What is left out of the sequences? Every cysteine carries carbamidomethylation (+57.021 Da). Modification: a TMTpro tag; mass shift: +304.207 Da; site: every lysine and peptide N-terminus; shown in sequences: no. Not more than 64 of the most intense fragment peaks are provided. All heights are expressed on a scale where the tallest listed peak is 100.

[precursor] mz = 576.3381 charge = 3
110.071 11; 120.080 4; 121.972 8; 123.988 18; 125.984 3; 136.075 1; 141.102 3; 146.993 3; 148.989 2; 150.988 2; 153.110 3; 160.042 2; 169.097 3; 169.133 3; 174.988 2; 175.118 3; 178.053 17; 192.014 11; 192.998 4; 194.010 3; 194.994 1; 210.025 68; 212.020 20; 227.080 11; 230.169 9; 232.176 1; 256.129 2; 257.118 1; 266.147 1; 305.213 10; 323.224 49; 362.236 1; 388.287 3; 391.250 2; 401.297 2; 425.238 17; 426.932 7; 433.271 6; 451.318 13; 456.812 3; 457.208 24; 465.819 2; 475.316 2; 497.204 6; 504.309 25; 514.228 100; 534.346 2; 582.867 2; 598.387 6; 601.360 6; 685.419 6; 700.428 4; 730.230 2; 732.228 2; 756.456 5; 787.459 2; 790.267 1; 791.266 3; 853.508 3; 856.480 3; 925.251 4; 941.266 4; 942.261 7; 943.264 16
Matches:
#1 QAPVSSPASFK 90%
Modified residues: only the fixed ones | Monoisotopic mass: 1725.9911 Da | Bond coverage: 10 of 10 | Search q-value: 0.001 | Source protein: E3 SUMO-protein ligase RanBP2 (Ranbp2, A0A8I5YC36) | Protein positions: 1502-1512 | Species: Rattus norvegicus | Precursor neutral mass: 1725.992 Da | Residues whose order the peaks leave open: none
Peak labels: b2 = 504.309, y1 = 451.318, whole tag = 305.213, b3 = 601.360, b1 = 433.271, y2 = 598.387, y3 = 685.419, y4 = 756.456, imm. F = 120.080, b4 = 700.428, y5 = 853.508, b6-H2O = 856.480, b5 = 787.459

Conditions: In terms of species, the sample is from Rattus norvegicus. Antibody-directed photo-proximity biotinylation in live neurons, streptavidin enrichment, digestion, TMT labelling and fractionation; nanoLC C18 120 min gradient on Orbitrap Exploris 480 with FAIMS (-50/-57/-64 V), positive DDA, HCD. enzyme=trypsin. The instrument in this experiment was Orbitrap Exploris 480. These are deconvoluted peaks, so an ion of higher charge, the precursor included, can appear at its 1+ m/z.